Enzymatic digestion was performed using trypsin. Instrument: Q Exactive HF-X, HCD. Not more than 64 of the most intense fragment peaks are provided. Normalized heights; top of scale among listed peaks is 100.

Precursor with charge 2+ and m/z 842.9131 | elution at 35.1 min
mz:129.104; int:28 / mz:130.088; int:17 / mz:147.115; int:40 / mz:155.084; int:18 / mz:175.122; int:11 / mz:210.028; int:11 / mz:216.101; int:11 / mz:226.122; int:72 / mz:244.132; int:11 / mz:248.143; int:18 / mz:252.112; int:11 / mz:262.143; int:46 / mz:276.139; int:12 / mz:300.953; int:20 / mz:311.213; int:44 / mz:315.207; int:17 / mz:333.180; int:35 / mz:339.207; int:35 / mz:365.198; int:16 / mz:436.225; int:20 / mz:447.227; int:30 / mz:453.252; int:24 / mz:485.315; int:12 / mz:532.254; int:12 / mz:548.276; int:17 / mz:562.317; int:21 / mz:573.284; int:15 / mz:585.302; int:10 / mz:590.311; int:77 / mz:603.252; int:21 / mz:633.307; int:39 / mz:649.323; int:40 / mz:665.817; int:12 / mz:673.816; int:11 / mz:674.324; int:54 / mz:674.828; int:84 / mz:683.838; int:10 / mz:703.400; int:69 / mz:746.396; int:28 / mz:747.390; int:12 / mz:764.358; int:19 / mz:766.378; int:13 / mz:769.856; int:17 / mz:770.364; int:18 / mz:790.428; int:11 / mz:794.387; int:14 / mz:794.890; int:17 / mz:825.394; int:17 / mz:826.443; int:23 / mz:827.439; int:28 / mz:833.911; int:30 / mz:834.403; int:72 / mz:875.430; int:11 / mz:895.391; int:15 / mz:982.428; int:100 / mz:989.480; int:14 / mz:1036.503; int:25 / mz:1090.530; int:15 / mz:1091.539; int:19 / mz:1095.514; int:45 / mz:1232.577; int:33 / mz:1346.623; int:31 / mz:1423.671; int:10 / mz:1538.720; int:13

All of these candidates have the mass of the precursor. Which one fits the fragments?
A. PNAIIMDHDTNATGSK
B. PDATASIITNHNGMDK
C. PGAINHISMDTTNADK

PGAINHISMDTTNADK, labeled C. b and y ions matched to peaks: 4 for A, 6 for B and 24 for C.

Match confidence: 0.99
Labelled peaks: {"y1-H2O": 129.104, "y1-NH3": 130.088, "y1": 147.115, "b2": 155.084, "int(TN)": 216.101, "b3": 226.122, "y2-H2O": 244.132, "int(NH)": 252.112, "y2": 262.143, "a4": 311.213, "y3": 333.180, "b4": 339.207, "int(INH)": 365.198, "b5-NH3": 436.225, "y4": 447.227, "b5": 453.252, "y5": 548.276, "a6": 562.317, "b6-NH3": 573.284, "b6": 590.311, "y6": 649.323, "y12^2": 673.816, "b7": 703.400, "y7": 764.358, "b15^2": 769.856, "b15^2 isotope": 770.364, "b8": 790.428, "y15^2": 794.387, "y15^2 isotope": 794.890, "p-H2O^2": 833.911, "p-NH3^2": 834.403, "y8": 895.391, "y9": 982.428, "b10": 1036.503, "y10": 1095.514, "y11": 1232.577, "y12": 1346.623, "b14": 1423.671, "b15": 1538.720}